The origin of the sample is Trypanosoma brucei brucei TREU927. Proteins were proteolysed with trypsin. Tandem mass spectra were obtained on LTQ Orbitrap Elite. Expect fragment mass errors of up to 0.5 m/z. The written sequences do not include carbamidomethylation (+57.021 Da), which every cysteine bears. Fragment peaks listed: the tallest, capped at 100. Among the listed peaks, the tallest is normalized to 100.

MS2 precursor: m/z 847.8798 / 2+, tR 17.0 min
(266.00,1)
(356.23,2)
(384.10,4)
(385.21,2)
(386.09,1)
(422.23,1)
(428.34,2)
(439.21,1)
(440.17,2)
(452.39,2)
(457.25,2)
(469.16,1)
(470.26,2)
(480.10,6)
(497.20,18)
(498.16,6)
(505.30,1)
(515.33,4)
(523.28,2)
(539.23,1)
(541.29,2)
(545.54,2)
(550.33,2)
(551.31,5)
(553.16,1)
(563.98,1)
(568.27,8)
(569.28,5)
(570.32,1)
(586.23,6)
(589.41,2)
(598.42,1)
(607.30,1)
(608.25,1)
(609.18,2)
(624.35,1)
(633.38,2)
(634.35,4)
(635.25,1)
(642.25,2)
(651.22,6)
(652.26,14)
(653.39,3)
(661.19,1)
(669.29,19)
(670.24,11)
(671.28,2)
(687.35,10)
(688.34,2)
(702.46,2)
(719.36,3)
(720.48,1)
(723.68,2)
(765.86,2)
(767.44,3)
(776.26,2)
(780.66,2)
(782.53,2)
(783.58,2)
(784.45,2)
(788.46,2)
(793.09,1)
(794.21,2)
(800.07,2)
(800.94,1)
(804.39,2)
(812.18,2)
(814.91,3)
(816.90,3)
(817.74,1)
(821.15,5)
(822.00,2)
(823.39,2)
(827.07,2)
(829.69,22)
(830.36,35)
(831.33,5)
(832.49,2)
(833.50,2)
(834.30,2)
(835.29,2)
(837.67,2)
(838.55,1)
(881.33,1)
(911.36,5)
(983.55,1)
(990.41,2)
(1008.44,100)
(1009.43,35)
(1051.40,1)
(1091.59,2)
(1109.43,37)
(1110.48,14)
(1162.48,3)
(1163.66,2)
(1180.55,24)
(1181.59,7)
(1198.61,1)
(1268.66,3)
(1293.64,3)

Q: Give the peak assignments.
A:
y4 480.10
y10 1008.44
y11 +T 1109.43
y12 +A 1180.55
y13 +L 1293.64
b5 515.33
b6 +A 586.23
b7 +T 687.35
b8 +P 784.45
y10-H2O 990.41
y12-H2O 1162.48
b4-H2O 384.10
b5-H2O 497.20
b6-H2O 568.27
b7-H2O 669.29
b9-H2O 823.39
b7 M+1 688.34
y10 M+1 1009.43
y11 M+1 1110.48
y12-H2O M+1 1163.66
y12 M+1 1181.59

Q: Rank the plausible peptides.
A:
1) ETGNLATPGSSAESMDK [99%]